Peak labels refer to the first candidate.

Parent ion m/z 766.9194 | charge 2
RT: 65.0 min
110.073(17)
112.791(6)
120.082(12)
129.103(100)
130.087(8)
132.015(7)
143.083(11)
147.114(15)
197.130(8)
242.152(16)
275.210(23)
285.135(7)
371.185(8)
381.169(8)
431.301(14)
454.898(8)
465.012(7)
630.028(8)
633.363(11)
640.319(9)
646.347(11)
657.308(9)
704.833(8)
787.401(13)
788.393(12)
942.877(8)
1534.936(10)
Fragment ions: 147.11 y1 +K, 275.21 y2 +K, 431.30 y4 +GV, 633.36 y6 +SD, 646.35 y11^2, 143.08 b2 +AA, 242.15 b3 +V, 640.32 b6 +FNH, 787.40 b7 +F, 129.10 y1-H2O, 130.09 y1-NH3, 285.14 HF internal, 110.07 imm H, 120.08 imm F
Proposed peptide: AAVFNHFISDGVKK
Match confidence: near certain
Theoretical neutral mass: 1531.8147 Da | Share of listed intensity explained: 72% | Backbone bonds with an ion: 8 of 13 | From protein: Complement C3 (C3, P01027) | Order not fixed by the main ion series: F4-H6, S9-D10, G11-V12

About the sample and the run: The sample originates from Mus musculus. The sample: strain: AML12; material: extracellular vesicles from hepatocyte conditioned medium; genotype: wild type; medium: serum-free medium; time: 48 h conditioning; extract: ultracentrifugation EV pellet. For digestion, trypsin was used. Measured on Q Exactive.